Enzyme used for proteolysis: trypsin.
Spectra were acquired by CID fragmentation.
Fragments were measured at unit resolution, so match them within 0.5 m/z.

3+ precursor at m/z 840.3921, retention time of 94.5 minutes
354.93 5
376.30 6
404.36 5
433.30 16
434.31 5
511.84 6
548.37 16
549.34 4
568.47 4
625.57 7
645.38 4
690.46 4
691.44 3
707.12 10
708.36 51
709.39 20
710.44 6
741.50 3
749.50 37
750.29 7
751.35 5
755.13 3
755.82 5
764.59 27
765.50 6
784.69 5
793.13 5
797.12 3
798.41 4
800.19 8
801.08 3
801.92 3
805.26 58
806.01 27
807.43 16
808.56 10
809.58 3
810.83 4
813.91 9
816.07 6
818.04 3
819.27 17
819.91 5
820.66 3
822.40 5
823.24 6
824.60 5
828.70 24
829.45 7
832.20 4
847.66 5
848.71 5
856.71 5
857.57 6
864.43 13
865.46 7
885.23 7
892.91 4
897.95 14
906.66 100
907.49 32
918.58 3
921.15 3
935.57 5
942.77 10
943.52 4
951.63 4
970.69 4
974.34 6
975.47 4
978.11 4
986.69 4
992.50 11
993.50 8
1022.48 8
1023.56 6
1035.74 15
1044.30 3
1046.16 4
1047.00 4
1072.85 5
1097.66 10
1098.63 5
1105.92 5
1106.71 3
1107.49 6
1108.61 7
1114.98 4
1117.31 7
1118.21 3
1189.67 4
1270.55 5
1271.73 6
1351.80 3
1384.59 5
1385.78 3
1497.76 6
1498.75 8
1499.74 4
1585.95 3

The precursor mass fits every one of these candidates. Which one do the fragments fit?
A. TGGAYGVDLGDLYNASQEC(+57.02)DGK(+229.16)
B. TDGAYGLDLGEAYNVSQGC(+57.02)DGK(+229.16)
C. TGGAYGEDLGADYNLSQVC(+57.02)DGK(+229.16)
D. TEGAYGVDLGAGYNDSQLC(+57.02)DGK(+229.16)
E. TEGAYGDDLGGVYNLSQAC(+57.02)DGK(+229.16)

Chosen: C (TGGAYGEDLGADYNLSQVC(+57.02)DGK(+229.16)).

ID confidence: very high
Marked peaks: b18++ 906.66 | y4+ 708.36 | b15++ 749.50 | y11++ 764.59 | y13++ 828.70 | y4+ 13C 709.39 | y3+ 548.37 | y5+ 807.43 | y2+ 433.30 | y17++ 1035.74 | b9+ 864.43 | b11+ 992.50 | y5+ 13C 808.56 | y10++ 707.12 | y15++ 942.77 | y12++ 800.19 | b11+ 13C 993.50 | y7+ 1022.48 | b9+ 13C 865.46 | b12+ 1107.49 | y7+ 13C 1023.56 | y1+ 376.30 | b15+ 1497.76 | y2+ 13C 434.31 | y6+ 935.57 | b14+ 1384.59 | b13+ 1270.55 | y3+ 13C 549.34 | b14+ 13C 1385.78